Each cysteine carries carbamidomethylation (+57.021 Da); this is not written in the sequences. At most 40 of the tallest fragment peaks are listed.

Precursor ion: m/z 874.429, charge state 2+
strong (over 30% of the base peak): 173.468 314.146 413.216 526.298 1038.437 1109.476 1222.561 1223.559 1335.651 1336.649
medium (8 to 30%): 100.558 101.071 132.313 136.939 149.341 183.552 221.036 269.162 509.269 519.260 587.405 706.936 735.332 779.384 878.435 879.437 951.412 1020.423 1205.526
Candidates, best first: {"NAQVILASTDSEYSHL": "almost certain"}
Chemical formula: C75H118N20O28
Calculated monoisotopic mass: 1746.8424 Da
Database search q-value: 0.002
Neutral mass: 1746.843 Da
Order not fixed by the main ion series: N1-Q3, T9-D10, S11-E12, Y13-S14, H15-L16
Assignments:
- 101.071: imm Q
- 269.162: y2
- 314.146: b3
- 413.216: b4
- 509.269: b5-NH3
- 519.260: y4
- 526.298: b5
- 735.332: y6
- 951.412: y8
- 1020.423: y9-H2O
- 1038.437: y9
- 1109.476: y10
- 1222.561: y11
- 1335.651: y12

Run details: Material from Schizosaccharomyces japonicus was analysed. Sample conditions: material: vegetative cells; genotype: Pab2-TurboID fusion; treatment: bait: Pab2-TurboID proximity labeling; extract: streptavidin enrichment of biotinylated proteins. The protease here was trypsin. Tandem mass spectra were obtained on Orbitrap Fusion by means of HCD fragmentation.